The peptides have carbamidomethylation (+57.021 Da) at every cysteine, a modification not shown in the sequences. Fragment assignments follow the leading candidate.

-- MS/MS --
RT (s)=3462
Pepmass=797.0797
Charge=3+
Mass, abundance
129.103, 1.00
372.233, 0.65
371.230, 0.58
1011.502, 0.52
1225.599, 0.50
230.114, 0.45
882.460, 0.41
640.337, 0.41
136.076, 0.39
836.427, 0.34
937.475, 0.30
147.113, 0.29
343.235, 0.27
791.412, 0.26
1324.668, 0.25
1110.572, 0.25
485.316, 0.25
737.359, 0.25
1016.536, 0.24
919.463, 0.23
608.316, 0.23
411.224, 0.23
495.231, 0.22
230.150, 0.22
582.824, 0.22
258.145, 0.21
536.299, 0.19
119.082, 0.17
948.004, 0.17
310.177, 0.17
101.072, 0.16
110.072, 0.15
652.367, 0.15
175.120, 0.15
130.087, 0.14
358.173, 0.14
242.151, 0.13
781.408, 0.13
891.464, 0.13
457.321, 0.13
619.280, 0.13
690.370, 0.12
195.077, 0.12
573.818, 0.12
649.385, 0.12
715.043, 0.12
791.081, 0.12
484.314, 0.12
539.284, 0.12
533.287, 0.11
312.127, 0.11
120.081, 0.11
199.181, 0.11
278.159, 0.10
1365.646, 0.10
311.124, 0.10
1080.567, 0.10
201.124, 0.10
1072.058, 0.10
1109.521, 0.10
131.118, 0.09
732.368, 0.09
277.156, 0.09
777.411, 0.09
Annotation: immonium Q (101.072), immonium H (110.072), y1-H2O (129.103), y1-NH3 (130.087), immonium Y (136.076), y1 (147.113), int. VT (201.124), b2 (230.114), int. TK (230.150), int. LQ (242.151), y2 (310.177), b3 (358.173), y3 (411.224), b4 (495.231), b9++ (533.287), y4 (539.284), b10-H2O++ (573.818), b10++ (582.824), b5 (608.316), b11++ (640.337), y5 (652.367), b6 (737.359), y13++ (777.411), y6 (781.408), precursor-H2O+++ (791.081), precursor-NH3+++ (791.412), b7 (836.427), y7 (882.460), y15++ (891.464), b8-H2O (919.463), b8 (937.475), y16++ (948.004), y8 (1011.502), y17++ (1016.536), y18-NH3++ (1072.058), y18++ (1080.567), y9 (1110.572), y10 (1225.599), y11 (1324.668)
Peptide candidates:
1. TQQHLEVTKVDVETELQTYK, 99%
Modified residues: none | Molecular formula: C104H169N27O37 | Precursor error: +0.0 ppm | Protein match: RUN and FYVE domain-containing protein 2 (RUFY2, Q8WXA3) | Neutral mass: 2388.217 Da | Order not shown by the fragments: T1-Q2

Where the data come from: The sample derives from Homo sapiens. Experimental condition: material: kidney tissue; method: LC-MS/MS, Q Exactive HF. Digestion: trypsin. Which fragmentation method? HCD.